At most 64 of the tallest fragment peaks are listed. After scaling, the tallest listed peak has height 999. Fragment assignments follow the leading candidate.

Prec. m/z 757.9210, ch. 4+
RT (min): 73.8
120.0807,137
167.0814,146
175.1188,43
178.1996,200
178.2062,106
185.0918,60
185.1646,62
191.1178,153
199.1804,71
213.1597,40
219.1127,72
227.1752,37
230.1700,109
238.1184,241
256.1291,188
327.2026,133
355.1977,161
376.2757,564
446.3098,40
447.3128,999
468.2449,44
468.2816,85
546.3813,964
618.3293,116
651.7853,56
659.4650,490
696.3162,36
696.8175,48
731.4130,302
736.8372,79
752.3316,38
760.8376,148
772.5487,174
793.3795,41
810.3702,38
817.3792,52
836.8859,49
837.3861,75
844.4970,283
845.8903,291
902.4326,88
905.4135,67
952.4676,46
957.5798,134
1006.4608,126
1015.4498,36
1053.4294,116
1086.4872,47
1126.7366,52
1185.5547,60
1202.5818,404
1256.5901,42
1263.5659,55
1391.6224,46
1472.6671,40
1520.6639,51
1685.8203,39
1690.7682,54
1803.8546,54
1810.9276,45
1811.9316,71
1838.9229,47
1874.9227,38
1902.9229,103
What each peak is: y2 447.3128 | y3 546.3813 | y1 376.2757 | y4 659.4650 | b15 2+ 845.8903 | internal PSA-H2O 238.1184 | internal PSA 256.1291 | y5 772.5487 | internal VPSA 355.1977 | a2 191.1178 | b13 2+ 760.8376 | internal PS-H2O 167.0814 | Imm-F 120.0807 | b9 1053.4294 | intact tag 230.1700 | b17 1902.9229 | b16 2+ 902.4326 | internal PSAVL 468.2816 | b15-H2O 2+ isotope 837.3861 | b2 219.1127 | internal LI-CO 199.1804 | internal LV-CO 185.1646 | internal PS 185.0918 | b11 1263.5659 | b15 1690.7682 | b16 1803.8546 | b14 2+ 817.3792 | y9 1126.7366 | b13 1520.6639 | b15-H2O 2+ 836.8859 | b12 2+ isotope 696.8175 | b17-CH4SO 1838.9229 | b10-CH4SO 1086.4872 | b12 1391.6224 | internal PLQE 468.2449 | internal LV 213.1597 | a17 1874.9227 | internal LI 227.1752 | b12 2+ 696.3162
Assignment: AFSEADM[Oxidation]ERPLQELGLVPSAVLIVAK[TMT6plex], near certain
Modified residues: oxidation on M7 and a TMT 6/10/11-plex tag on K26; Formula: C133[13C]4H227N32[15N]O41S; Theoretical neutral mass: 3027.6517 Da; Explained intensity: 71%; Backbone bonds with an ion: 14 of 25; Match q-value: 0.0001; From protein: UBX domain-containing protein 1 (Ubxn1, Q922Y1); Location: 268-293; Organism: Mus musculus; Precursor neutral mass: 3027.655 Da

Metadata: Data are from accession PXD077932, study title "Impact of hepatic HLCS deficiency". The sample material stems from Mus musculus. Sample conditions: run type: fraction series; material: liver; genotype: Hlcs floxed; time: 24 h fasted; tmt mix: eGFP-injected control and iCre-injected Hlcs liver knockout; fraction: 6. Protease: trypsin. Instrument used: Orbitrap Fusion Lumos. Fragmentation used: HCD.